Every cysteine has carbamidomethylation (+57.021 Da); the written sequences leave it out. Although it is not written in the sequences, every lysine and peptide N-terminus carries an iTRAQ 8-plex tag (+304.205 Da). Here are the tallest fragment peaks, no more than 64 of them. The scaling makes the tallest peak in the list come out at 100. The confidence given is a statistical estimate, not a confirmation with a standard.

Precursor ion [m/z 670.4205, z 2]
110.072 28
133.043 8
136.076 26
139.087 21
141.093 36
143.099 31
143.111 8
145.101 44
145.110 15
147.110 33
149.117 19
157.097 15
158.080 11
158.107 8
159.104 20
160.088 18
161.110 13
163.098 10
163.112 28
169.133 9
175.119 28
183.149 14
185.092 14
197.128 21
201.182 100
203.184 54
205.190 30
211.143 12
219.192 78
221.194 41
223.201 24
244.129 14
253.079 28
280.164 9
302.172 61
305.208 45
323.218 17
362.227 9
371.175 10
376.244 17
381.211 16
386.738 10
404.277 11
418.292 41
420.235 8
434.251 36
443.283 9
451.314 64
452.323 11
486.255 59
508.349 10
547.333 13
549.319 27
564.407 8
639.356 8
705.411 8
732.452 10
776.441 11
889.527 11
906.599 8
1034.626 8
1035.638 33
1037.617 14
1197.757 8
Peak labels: y1 +K = 451.314; y2 +I = 564.407; y6 = 906.599; b1 +E = 434.251; b2 +I = 547.333; b4 +AS = 705.411; b5 +A = 776.441; b6 +I = 889.527
Proposed peptide: EIASAIK
Estimated confidence: 85%
Modifications: only the fixed ones
Molecular formula: C46[13C]14H106N14[15N]2O17
Calculated monoisotopic mass: 1338.8332 Da
From protein: Programmed cell death protein 10 (C7M84_008339, A0A3R7MZ96)
Order taken from the database: A3-S4

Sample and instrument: The origin of the sample is Penaeus vannamei. Experimental condition: material: hepatopancreas; treatment: white spot syndrome virus infection; time: 12 h post infection. Proteins were proteolysed with trypsin. Tandem mass spectra were obtained on Q Exactive HF.